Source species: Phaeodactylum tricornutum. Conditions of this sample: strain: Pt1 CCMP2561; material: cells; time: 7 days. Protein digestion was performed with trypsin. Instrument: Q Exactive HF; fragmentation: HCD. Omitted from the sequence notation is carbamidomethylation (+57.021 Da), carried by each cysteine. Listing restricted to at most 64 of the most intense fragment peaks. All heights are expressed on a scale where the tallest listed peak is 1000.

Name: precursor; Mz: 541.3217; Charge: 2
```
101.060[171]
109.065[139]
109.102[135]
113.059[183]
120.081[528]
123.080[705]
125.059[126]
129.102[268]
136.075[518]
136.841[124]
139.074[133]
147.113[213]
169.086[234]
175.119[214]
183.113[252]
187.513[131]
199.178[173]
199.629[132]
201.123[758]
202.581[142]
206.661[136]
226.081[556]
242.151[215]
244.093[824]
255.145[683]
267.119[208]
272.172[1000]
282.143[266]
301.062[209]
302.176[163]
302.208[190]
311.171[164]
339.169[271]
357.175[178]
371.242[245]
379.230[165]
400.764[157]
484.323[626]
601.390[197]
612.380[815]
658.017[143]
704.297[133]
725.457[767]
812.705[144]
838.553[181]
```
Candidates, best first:
1) ENLLQLVPR	confident
PTMs: none; Chemical formula: C48H84N14O14; Theoretical neutral mass: 1080.6291 Da; Mass error: -0.3 ppm; Explained intensity: 47%; From protein: ER membrane protein complex subunit 1 (PHATR_43900, B5Y4Q1); Location: 313-321; Taxon: Phaeodactylum tricornutum; Measured neutral mass: 1080.629 Da; Residues whose order the peaks leave open: E1-N2
Labelled peaks:
  272.172 y2
  244.093 b2
  612.380 y5
  725.457 y6
  255.145 y2-NH3
  484.323 y4
  226.081 b2-H2O
  339.169 b3-H2O
  371.242 y3
  242.151 LQ internal
  175.119 y1
  838.553 y7
  357.175 b3